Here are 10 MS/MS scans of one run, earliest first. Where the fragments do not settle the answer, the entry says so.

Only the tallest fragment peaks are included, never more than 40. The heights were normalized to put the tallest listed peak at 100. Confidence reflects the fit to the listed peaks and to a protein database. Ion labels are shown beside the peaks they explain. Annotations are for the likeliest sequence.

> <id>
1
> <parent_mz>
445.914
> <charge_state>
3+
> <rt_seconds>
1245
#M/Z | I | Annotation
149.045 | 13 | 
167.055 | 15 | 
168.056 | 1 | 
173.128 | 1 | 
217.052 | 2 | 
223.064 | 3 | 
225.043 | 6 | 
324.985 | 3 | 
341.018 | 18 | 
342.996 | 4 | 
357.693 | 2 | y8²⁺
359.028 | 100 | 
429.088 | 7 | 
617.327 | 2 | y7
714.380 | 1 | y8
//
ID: PPPTKTPPASASGK
Posterior probability: 60%
Runners-up: other, 40%

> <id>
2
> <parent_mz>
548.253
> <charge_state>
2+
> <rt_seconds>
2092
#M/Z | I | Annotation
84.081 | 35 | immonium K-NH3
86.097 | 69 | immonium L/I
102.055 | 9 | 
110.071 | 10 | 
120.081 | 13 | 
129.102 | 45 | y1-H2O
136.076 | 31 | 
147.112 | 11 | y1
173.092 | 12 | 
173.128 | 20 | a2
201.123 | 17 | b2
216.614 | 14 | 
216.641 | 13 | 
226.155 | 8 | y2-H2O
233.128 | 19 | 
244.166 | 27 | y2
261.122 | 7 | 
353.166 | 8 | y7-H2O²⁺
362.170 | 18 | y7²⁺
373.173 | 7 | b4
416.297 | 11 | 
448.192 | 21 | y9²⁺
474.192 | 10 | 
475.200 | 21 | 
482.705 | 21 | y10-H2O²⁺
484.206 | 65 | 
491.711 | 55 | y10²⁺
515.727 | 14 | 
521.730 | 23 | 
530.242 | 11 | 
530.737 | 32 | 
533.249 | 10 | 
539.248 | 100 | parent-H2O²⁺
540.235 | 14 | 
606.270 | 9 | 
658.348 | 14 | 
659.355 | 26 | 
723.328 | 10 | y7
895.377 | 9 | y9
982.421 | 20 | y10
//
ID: LSGDLEAGAPK with a calcium ion in place of two protons (+37.947 Da); the site is not settled
Posterior probability: 90%
Runners-up: none
Protein match: Treacle protein (Tcof1, O08784)

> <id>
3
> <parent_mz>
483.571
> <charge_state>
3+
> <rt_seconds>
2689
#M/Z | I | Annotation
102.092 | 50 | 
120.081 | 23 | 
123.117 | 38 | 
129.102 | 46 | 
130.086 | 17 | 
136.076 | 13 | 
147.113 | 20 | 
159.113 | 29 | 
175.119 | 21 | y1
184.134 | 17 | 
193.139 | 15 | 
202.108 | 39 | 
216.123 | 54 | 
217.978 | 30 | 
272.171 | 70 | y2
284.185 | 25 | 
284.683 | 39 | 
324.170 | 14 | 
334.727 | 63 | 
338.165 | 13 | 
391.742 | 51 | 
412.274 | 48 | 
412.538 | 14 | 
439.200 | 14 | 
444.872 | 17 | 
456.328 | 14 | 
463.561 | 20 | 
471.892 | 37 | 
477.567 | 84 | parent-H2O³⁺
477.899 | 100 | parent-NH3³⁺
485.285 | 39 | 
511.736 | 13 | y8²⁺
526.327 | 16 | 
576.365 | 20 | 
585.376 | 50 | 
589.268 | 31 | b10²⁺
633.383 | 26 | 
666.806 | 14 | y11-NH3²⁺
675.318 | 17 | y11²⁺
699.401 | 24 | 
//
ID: VNGRPLEMIEPR + a calcium ion in place of two protons (+37.947 Da) (site open)
Posterior probability: 25%
Runners-up: other, 75%

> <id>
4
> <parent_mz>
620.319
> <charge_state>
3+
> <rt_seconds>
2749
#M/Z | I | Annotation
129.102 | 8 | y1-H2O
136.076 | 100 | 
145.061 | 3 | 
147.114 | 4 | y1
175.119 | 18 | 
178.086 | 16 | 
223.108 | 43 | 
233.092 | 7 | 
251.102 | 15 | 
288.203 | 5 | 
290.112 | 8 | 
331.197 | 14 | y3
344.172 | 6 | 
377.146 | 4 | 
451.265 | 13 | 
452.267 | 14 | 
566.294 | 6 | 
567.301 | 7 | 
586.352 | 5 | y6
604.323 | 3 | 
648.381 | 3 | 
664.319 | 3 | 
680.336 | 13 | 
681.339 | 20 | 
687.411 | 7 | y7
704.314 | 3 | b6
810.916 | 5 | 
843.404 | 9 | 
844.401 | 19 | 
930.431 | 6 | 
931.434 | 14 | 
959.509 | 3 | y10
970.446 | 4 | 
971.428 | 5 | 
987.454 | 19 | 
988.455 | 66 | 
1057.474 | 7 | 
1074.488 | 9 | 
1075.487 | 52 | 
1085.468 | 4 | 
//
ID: ATPRPT[Phospho]PVNSATAALPSK
Posterior probability: 50%
Runners-up: AT[Phospho]PRPTPVNSATAALPSK, 25%; other, 25%

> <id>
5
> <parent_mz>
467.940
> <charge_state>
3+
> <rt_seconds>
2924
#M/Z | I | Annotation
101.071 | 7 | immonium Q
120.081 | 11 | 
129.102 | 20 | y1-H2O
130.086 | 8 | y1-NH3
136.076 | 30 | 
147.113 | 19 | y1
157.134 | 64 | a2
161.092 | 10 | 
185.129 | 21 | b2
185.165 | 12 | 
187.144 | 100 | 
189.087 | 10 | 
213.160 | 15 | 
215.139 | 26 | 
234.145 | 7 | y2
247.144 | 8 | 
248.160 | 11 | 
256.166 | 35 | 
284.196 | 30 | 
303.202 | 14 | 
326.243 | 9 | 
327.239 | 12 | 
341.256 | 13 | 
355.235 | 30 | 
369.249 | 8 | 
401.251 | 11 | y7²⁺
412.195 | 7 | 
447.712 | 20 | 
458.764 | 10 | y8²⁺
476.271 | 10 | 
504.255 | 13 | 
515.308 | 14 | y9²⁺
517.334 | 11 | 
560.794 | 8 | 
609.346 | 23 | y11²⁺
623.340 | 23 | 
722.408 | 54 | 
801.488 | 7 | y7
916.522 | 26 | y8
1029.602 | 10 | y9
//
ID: AISTLN[Deamidated]GLRLQSK
Posterior probability: 99%
Runners-up: none
Formula: C60H108N18O20; Protein match: ELAV-like protein 1 (Elavl1, P70372)

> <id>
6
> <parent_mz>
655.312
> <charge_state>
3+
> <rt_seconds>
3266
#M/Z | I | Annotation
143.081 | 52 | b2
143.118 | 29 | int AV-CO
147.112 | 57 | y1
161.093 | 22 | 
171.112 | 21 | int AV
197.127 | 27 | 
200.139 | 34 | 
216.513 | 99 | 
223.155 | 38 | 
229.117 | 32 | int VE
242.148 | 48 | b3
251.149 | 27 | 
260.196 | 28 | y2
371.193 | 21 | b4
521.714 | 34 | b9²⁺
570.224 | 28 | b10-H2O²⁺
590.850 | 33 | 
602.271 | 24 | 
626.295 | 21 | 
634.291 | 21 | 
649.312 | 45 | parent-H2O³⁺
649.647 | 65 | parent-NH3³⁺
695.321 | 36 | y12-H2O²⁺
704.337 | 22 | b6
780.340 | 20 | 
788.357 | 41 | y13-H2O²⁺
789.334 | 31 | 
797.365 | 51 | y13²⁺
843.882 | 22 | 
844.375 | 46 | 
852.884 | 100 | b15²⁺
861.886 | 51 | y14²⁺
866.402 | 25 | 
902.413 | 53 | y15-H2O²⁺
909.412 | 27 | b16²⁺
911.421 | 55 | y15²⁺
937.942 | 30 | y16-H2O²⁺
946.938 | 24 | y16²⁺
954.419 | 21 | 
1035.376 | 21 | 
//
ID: AAVEWFDGKDFQGSKLK + a calcium ion in place of two protons (+37.947 Da) (site open)
Posterior probability: 90%
Runners-up: none
Protein match: RNA-binding protein EWS (Ewsr1, Q61545)

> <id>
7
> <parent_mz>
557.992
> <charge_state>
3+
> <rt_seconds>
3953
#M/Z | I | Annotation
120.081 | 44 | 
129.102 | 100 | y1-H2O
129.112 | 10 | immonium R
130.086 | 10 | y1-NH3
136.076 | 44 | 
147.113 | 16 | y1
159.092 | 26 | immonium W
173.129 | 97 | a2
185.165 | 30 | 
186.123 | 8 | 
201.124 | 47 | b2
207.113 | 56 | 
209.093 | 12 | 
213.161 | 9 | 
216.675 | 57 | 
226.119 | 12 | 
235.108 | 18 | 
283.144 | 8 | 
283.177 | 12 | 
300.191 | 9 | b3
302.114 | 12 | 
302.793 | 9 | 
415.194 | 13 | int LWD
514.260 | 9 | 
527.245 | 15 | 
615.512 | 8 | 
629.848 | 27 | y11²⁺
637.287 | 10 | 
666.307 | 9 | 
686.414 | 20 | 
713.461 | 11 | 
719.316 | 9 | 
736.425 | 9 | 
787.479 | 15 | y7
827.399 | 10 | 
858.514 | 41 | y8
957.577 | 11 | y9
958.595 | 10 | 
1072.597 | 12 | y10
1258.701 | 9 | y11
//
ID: TVVLWDVATGQVVRK with an M+1 precursor
Posterior probability: 99%
Runners-up: none
Formula: C76H127N21O21; Protein match: WD repeat domain-containing protein 83 (Wdr83, Q9DAJ4)

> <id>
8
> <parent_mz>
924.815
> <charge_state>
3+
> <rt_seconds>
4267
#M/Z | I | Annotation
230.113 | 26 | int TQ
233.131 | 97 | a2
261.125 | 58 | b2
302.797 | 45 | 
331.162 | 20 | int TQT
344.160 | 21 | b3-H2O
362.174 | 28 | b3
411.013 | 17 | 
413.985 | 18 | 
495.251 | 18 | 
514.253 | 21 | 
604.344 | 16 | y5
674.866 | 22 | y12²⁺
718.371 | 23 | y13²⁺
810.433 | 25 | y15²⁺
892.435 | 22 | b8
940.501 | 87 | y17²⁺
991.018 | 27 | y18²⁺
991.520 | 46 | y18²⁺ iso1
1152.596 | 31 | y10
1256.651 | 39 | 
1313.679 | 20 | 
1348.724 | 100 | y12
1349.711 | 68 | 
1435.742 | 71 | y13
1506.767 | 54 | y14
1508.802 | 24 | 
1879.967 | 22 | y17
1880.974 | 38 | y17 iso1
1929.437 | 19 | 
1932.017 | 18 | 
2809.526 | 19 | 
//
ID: M[Oxidation]ITQTSLTPYIASPVSAYQVAKETR with an M+1 precursor
Posterior probability: 90%
Runners-up: none
Formula: C122H199N31O40S

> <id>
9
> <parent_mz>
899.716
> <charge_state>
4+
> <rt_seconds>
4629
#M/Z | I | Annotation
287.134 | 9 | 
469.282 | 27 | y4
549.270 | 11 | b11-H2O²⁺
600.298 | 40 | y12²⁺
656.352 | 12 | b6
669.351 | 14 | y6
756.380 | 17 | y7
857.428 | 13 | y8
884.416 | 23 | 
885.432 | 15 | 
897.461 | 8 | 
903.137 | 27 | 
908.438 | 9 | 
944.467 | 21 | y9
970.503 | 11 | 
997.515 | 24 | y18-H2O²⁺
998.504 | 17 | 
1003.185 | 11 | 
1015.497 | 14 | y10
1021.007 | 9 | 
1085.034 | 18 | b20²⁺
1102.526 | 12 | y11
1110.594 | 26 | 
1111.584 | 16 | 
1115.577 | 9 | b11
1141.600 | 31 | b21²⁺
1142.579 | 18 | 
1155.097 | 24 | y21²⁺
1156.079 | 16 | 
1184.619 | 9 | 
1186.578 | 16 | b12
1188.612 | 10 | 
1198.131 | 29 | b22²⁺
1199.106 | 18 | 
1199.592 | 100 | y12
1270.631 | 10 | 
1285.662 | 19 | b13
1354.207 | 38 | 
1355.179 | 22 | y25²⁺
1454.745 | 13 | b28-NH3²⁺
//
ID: GEKELVASATEAVPISRDWELLPSASTSAEPQPK with an M+2 precursor
Posterior probability: 90%
Runners-up: none
Formula: C157H253N41O55; Protein match: Protein PRRC2A (Prrc2a, Q7TSC1)

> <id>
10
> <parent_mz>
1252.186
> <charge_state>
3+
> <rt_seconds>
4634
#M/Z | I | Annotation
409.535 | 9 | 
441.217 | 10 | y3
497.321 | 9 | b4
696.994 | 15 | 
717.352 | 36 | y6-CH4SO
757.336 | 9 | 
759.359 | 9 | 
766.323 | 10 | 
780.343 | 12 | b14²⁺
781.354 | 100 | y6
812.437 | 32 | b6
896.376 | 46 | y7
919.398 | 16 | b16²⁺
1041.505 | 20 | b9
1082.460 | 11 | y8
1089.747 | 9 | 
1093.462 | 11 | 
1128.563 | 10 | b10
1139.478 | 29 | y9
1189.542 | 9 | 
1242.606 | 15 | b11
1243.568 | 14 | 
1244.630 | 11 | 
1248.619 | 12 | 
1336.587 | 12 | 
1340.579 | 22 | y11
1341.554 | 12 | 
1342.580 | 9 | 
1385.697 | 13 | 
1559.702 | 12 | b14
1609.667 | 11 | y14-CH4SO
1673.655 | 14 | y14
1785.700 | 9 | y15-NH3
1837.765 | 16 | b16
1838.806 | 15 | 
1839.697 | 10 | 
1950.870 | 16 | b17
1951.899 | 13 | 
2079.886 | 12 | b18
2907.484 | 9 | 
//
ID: VLQRWEGGDSNSDDYDLESDMSNGWDPNEM[Oxidation]FK with an M+2 precursor
Posterior probability: 90%
Runners-up: none
Formula: C158H226N42O61S2; Protein match: Ataxin-2-like protein (Atxn2l, Q7TQH0)

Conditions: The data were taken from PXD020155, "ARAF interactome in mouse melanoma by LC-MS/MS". The specimen is from Mus musculus. Sample conditions: strain: NRAS-mutated mouse melanoma cells; material: cultured melanoma cells; medium: HAM F-12 with 10% fetal bovine serum; extract: anti-ARAF immunoprecipitation, on-bead tryptic digest. Proteolysis was carried out with trypsin. Spectra were acquired by HCD fragmentation; the instrument was Q Exactive HF-X.